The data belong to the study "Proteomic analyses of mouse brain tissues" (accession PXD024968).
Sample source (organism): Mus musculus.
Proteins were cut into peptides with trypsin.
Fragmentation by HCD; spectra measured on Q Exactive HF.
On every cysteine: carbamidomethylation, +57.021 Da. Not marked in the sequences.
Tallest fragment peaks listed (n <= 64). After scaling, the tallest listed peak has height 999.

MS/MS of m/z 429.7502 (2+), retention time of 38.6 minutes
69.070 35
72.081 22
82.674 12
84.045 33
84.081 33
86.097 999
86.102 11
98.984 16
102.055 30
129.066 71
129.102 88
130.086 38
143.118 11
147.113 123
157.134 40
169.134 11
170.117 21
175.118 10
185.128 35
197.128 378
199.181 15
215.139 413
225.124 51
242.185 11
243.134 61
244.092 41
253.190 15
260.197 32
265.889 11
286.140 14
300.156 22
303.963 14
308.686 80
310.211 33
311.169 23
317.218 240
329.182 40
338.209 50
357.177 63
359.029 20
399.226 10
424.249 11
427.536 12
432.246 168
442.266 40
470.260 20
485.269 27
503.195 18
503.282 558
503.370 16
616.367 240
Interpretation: EIIADGLK
Posterior probability: 99%
Other candidates: none
Modified residues: none; Molecular formula: C38H67N9O13; Monoisotopic mass: 857.4858 Da; Error: +0.0 ppm; Matched intensity: 80%; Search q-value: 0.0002; Measured neutral mass: 857.486 Da; Residues whose order the peaks leave open: E1-I2
Ions assigned: 147.113 y(1), 260.197 y(2), 317.218 y(3), 432.246 y(4), 503.282 y(5), 616.367 y(6), 308.686 y(6)^2, 243.134 b(2), 129.102 y(1)-H2O, 130.086 y(1)-NH3, 242.185 y(2)-H2O, 485.269 y(5)-H2O, 225.124 b(2)-H2O, 338.209 b(3)-H2O, 102.055 a(1), 215.139 a(2), 157.134 IA-CO internal, 185.128 IA internal, 244.092 ADG internal, 286.140 DGL internal, 300.156 IAD internal, 357.177 IADG internal, 84.045 imm. E-H2O, 84.081 imm. K-NH3, 86.097 imm. L/I